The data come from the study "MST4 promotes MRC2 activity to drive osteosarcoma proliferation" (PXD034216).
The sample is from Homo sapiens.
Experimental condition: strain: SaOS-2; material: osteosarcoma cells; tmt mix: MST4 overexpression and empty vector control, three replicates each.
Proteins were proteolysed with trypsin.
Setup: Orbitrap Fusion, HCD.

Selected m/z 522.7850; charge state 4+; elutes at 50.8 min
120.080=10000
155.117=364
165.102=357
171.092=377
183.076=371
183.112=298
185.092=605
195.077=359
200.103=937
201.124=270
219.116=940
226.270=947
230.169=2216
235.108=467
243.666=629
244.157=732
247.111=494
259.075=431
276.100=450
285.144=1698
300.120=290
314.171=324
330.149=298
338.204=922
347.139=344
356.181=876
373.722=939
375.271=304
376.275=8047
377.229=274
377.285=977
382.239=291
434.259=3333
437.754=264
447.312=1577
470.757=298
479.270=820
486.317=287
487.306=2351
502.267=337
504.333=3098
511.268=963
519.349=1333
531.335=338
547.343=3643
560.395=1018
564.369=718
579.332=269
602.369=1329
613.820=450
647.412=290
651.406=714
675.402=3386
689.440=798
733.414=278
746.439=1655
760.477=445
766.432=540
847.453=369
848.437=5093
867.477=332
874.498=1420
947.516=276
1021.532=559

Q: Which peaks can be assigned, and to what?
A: 120.080 [Imm-F]; 183.112 [internal VT-H2O]; 200.103 [internal QA]; 201.124 [internal VT]; 219.116 [internal M(+15.99)V-CO]; 230.169 [tag ion]; 244.157 [y2-NH3 2+]; 247.111 [internal M(+15.99)V]; 276.100 [internal QM(+15.99)]; 347.139 [internal AQM(+15.99)]; 376.275 [y1]; 434.259 [b2]; 487.306 [y2-NH3]; 504.333 [y2]; 519.349 [a3]; 547.343 [b3]; 651.406 [y3]; 675.402 [b4]; 746.439 [b5]; 766.432 [y4]; 867.477 [y5]; 874.498 [b6]; 1021.532 [b7]

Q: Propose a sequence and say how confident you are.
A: (+229.16)-FGIQAQM(+15.99)VTTDFQK(+229.16)
Estimated confidence: 0.99
Not ruled out: none found

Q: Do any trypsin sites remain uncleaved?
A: No missed cleavages.